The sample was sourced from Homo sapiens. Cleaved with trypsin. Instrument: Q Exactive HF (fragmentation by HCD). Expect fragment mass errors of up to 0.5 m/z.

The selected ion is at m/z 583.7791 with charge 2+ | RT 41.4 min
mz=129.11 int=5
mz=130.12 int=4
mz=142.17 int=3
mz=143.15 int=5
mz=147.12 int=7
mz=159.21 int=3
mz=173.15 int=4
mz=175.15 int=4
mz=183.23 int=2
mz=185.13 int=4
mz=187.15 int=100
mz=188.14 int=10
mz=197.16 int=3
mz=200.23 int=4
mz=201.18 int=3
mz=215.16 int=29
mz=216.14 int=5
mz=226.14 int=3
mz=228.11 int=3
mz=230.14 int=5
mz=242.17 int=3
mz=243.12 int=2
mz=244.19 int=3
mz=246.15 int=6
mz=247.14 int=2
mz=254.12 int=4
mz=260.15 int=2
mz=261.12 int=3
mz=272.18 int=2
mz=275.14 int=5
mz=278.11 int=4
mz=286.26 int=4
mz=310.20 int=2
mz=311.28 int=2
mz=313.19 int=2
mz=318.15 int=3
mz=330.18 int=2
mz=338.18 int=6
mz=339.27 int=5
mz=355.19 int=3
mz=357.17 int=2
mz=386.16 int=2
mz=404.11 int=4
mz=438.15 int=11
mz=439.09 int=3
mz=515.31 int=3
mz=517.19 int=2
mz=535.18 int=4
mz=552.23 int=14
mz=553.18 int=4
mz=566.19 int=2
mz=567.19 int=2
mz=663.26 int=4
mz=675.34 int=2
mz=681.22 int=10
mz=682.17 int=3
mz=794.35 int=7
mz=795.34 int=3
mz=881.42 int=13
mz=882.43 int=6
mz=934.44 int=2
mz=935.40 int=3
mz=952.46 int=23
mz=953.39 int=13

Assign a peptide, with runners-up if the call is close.
TLASLENC(cam)MK
Estimated confidence: secure, 99%

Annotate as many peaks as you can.
129.11 = y1-H2O, 147.12 = y1, 187.15 = a2, 197.16 = b2-H2O, 215.16 = b2, 260.15 = y2-H2O, 261.12 = y2-NH3, 278.11 = y2, 286.26 = b3, 355.19 = b4-H2O, 438.15 = y3, 439.09 = y3 M+1, 535.18 = y4-NH3, 552.23 = y4, 553.18 = y4 M+1, 663.26 = y5-H2O, 681.22 = y5, 682.17 = y5 M+1, 794.35 = y6, 795.34 = y6 M+1, 881.42 = y7, 882.43 = y7 M+1, 934.44 = y8-H2O, 935.40 = y8-NH3, 952.46 = y8, 953.39 = y8 M+1

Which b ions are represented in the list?
b2 and b3.